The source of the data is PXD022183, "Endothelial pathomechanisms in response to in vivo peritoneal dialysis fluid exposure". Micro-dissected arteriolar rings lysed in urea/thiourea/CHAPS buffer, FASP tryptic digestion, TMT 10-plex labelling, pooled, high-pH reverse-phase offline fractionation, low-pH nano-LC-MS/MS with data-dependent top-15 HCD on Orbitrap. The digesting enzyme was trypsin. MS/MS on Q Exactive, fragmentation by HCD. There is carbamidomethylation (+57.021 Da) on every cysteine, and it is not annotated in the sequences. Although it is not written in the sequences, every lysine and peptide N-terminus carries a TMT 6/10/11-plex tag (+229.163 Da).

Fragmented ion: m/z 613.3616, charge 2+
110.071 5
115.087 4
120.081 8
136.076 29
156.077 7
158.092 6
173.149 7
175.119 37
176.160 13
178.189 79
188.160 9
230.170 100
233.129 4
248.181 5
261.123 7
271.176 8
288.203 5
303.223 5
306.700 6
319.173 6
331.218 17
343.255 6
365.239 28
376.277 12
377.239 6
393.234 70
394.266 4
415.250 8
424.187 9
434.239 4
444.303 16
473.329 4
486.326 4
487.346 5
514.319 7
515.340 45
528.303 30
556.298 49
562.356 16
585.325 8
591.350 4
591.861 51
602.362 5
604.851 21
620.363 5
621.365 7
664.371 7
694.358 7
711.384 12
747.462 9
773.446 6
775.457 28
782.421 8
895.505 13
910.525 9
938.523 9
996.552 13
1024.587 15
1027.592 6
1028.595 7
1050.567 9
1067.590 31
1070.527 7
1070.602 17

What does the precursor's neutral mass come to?
(m/z − 1.00728) × 2 = 1224.709 Da.

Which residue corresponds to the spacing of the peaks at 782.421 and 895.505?
Delta = 113.084; match: leucine or isoleucine (L/I) (residue mass 113.084).

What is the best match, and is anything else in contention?
TLAPYYLR
Chance of being right: 0.99

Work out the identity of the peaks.
- 136.076: imm. Y
- 158.092: y1-17
- 175.119: y1
- 230.170: intact tag
- 271.176: y2-17
- 288.203: y2
- 303.223: a1
- 331.218: b1
- 424.187: int. PYY
- 434.239: y3-17
- 444.303: b2
- 487.346: a3
- 515.340: b3
- 604.851: precursor-17(2+)
- 694.358: y5-17
- 711.384: y5
- 747.462: a5
- 775.457: b5
- 782.421: y6
- 895.505: y7
- 910.525: a6
- 938.523: b6

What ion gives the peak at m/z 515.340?
m/z 515.340, ion b3, the first 3 residues (TLA), charge 1+.

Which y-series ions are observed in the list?
y1, y2, y5, y6 and y7.

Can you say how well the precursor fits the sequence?
The calculated m/z equals 613.3608; accordingly, the error equals +1.4 ppm.

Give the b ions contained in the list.
b1, b2, b3, b5 and b6.